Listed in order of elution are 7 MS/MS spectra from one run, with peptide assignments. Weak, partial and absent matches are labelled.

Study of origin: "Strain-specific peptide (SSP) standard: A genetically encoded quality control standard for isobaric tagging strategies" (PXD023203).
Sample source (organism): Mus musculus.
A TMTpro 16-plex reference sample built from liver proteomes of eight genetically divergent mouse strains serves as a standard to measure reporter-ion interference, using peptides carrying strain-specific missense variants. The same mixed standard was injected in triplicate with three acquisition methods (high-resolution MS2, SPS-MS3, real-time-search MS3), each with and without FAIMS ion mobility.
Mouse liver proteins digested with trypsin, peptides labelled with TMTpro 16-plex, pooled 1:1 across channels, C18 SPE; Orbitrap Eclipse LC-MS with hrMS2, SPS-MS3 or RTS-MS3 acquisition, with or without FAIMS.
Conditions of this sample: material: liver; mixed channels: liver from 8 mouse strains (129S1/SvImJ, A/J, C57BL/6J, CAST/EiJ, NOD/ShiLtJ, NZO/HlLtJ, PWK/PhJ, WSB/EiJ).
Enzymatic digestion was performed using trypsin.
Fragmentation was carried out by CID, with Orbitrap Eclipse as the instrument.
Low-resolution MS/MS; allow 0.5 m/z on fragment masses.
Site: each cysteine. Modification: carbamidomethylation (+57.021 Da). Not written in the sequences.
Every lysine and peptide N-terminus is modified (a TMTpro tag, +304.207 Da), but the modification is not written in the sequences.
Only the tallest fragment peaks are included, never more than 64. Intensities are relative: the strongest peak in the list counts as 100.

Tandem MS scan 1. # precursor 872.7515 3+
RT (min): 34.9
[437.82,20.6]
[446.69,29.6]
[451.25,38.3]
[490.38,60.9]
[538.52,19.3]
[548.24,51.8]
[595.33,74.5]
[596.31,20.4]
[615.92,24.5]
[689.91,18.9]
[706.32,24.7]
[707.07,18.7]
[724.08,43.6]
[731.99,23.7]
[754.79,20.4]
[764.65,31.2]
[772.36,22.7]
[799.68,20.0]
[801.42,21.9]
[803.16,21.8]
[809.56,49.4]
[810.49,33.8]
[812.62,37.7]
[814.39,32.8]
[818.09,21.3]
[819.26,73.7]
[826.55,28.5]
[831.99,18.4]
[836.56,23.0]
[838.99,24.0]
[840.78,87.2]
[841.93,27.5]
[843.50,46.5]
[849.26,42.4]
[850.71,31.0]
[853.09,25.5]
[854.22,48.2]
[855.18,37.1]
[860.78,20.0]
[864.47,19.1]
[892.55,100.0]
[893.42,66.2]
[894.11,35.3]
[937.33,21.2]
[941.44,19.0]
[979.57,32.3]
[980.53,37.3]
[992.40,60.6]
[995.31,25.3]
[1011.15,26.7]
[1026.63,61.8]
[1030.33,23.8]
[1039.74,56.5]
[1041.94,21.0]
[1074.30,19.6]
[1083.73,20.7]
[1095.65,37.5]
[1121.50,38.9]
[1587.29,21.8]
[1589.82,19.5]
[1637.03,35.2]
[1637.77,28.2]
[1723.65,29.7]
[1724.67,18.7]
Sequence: EN(+0.98)GTDAVQEEEESPAEGSK isolated at M+1
Conf.: very likely
Calculated monoisotopic mass: 2614.2379 Da | Observed mass: 2615.233 Da (M+1 peak)
Annotation:
y6 2+: 446.69
y1: 451.25
y7 2+: 490.38
y3: 595.33
y3 isotope: 596.31
b10 2+: 689.91
y4-H2O: 706.32
b11 2+: 754.79
y12 2+: 812.62
b12 2+: 819.26
y6: 892.55
b15-H2O 2+: 937.33
y7: 979.57
b7: 992.40
b16 2+: 1011.15
b17-H2O 2+: 1030.33
b17 2+: 1039.74
b13: 1723.65
b13 isotope: 1724.67

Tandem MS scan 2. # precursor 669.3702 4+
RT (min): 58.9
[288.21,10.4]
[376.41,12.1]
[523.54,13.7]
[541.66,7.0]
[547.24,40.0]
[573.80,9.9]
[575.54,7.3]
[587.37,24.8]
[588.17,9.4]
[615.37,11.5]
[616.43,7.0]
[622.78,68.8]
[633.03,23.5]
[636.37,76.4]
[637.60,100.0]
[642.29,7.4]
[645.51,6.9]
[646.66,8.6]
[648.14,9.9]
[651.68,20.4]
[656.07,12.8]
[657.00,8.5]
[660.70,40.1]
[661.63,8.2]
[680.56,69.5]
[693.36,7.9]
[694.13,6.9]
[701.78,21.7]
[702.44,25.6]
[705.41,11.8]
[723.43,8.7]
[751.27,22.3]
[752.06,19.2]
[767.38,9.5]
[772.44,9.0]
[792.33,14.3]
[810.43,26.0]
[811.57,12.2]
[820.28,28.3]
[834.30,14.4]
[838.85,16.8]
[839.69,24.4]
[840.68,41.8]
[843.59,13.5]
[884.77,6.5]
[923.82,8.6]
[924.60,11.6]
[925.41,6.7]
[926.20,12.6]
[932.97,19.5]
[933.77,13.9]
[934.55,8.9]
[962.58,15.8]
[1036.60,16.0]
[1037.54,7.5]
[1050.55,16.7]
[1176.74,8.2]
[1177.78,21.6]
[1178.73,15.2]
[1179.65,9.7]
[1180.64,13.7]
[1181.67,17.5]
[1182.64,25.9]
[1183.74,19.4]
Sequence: AFLSSPEHVNRPINGN(+0.98)GKQ
Conf.: toss-up
Not ruled out: AFLSSPEHVNRPINGNGKQ(+0.98) [long shot]; AFLSSPEHVN(+0.98)RPINGNGKQ [long shot]; AFLSSPEHVNRPIN(+0.98)GNGKQ [long shot]
Observed mass: 2673.452 Da
Annotation for the leading candidate:
y4 2+ or b1: 376.41
y12 3+ or b12 3+: 547.24
b8 2+: 587.37
y3 or b3: 636.37
b15 3+: 642.29
y16 3+ or b16 3+: 680.56
y10 2+: 701.78
b4-H2O: 705.41
b4: 723.43
y4 or y11 2+: 751.27
y18 3+: 767.38
b5: 810.43
b5 isotope: 811.57
b12 2+ or y12 2+: 820.28
y13 2+: 884.77
y14 2+: 932.97
b15 2+: 962.58
b7: 1036.60
b7 isotope: 1037.54

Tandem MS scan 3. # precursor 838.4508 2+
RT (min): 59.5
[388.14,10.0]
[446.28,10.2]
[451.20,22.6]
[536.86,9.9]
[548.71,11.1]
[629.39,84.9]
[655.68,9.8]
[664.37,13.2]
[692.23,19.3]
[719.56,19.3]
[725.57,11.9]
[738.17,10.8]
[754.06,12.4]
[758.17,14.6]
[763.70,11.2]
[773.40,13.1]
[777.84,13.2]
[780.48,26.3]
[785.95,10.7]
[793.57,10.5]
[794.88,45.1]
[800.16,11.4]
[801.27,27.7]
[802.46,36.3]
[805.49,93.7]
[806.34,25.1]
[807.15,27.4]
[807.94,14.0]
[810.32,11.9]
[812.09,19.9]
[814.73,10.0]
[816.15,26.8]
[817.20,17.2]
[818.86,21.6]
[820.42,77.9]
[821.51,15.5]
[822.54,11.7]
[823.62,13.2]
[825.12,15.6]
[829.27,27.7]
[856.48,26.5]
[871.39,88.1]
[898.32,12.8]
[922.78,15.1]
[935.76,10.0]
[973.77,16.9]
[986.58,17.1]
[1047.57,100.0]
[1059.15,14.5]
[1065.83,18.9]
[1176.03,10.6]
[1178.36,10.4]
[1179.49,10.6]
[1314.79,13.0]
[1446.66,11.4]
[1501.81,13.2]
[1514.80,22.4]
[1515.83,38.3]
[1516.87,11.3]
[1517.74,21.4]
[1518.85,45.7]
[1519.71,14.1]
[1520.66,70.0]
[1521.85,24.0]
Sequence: GNLTDLEPNGVRS
Conf.: near certain
Calculated monoisotopic mass: 1674.8862 Da | Observed mass: 1674.887 Da
Annotation:
y6: 629.39
y7: 758.17
b5: 805.49
b5 isotope: 806.34
y8: 871.39
y9: 986.58
b7: 1047.57
y12: 1314.79

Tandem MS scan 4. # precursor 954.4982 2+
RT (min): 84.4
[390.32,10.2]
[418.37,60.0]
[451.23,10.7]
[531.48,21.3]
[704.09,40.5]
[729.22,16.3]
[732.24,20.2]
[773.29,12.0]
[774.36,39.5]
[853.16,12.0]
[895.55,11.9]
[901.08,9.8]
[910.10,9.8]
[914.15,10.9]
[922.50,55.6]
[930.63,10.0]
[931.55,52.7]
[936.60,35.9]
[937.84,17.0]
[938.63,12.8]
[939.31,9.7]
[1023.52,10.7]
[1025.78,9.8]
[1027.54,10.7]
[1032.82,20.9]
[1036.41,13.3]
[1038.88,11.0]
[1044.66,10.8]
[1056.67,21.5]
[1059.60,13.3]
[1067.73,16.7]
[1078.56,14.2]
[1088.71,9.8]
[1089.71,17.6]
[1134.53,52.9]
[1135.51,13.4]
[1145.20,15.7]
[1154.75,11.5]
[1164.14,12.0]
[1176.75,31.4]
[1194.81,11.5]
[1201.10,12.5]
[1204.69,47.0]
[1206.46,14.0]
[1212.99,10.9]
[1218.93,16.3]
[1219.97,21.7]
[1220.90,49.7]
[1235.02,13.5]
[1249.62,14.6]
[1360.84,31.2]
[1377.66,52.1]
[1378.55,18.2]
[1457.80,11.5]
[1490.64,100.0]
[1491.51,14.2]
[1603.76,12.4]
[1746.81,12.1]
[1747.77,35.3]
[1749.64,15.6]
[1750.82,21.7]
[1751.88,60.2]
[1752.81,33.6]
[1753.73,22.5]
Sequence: ILGADTS(+27.99)VDLEETGR
Conf.: long shot
Not ruled out: ILGADT(+27.99)SVDLEETGR [long shot]
Observed mass: 1906.982 Da
Annotation for the leading candidate:
a1: 390.32
b1: 418.37
b2: 531.48
b5: 774.36
b8: 1089.71
y10: 1134.53
y10 isotope: 1135.51
b9: 1204.69
y11: 1249.62
y13: 1377.66
y13 isotope: 1378.55
y14: 1490.64
y14 isotope: 1491.51

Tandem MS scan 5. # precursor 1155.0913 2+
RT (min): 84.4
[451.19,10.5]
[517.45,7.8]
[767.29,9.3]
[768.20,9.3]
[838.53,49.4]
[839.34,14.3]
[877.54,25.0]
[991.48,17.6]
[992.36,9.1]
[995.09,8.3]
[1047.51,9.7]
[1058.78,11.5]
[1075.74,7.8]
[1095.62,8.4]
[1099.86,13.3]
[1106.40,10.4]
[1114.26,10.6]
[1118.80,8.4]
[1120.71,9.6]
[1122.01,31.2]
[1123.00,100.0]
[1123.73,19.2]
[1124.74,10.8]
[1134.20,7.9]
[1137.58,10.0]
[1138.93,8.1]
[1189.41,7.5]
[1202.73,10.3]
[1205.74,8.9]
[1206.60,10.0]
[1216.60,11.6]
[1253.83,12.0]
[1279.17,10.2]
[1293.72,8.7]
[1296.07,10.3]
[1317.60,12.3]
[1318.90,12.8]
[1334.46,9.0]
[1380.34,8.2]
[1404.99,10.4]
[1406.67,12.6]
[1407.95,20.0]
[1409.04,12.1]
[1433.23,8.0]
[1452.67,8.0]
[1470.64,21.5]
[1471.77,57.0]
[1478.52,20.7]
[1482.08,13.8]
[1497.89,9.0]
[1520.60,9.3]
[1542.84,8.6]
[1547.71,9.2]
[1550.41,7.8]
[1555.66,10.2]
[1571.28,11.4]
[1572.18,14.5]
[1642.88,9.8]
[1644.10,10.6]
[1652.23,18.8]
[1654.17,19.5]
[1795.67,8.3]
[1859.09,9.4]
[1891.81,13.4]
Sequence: no reliable match
Observed mass: 2308.168 Da

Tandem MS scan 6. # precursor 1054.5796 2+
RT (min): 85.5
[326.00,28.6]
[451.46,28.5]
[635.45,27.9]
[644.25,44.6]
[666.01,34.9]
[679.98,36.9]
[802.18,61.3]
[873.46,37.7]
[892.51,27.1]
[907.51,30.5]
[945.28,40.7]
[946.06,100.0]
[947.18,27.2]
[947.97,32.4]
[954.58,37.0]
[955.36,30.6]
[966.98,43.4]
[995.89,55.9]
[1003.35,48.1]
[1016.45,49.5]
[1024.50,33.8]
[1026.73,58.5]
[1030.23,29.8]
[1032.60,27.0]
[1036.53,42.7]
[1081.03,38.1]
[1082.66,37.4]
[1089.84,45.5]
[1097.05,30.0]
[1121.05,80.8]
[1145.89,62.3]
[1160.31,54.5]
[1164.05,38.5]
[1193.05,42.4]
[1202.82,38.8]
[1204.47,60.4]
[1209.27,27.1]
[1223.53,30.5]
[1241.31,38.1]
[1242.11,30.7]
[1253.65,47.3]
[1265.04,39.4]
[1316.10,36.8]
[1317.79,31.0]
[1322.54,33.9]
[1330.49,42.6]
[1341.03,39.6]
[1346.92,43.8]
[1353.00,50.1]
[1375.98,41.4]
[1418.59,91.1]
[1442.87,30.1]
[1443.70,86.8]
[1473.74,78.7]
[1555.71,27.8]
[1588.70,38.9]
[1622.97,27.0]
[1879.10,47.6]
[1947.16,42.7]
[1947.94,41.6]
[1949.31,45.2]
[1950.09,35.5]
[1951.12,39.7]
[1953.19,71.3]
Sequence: NTDGVN(+0.98)FYNILTK
Conf.: likely
Observed mass: 2107.145 Da
Annotation:
y1: 451.46
b3: 635.45
y5: 892.51
y7: 1202.82
y8: 1317.79
b9: 1330.49
b10: 1443.70
y10: 1473.74
y11: 1588.70

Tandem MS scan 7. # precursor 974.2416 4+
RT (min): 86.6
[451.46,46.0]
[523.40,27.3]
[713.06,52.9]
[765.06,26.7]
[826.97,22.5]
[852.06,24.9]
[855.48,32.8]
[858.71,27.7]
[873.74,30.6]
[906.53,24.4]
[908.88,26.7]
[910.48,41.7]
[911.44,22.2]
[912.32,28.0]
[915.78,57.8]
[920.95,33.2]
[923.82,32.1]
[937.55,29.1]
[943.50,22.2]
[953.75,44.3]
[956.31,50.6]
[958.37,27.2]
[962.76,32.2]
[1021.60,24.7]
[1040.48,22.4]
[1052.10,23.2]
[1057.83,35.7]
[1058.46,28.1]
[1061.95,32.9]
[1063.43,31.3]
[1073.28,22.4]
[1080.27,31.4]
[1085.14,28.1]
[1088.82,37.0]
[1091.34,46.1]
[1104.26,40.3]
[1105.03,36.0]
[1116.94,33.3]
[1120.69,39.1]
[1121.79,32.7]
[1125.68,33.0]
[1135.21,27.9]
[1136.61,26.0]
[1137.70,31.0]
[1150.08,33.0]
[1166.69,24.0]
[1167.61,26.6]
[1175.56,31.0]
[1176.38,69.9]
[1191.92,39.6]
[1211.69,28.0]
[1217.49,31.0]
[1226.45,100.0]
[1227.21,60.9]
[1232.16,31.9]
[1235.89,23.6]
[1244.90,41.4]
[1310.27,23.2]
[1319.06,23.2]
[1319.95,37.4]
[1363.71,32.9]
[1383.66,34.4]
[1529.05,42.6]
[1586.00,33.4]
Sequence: SMPEADFSSWTPLEFLVETFHDWITGNK isolated at M+1
Conf.: likely
Observed mass: 3892.937 Da (M+1 peak)
Annotation:
y1: 451.46
b2: 523.40
y20 3+: 908.88
y7: 1137.70
y17-H2O 2+: 1166.69
y17 2+: 1175.56
y18 2+: 1226.45
b20 2+ or y19-H2O 2+: 1310.27
y19 2+: 1319.06
b24 2+: 1586.00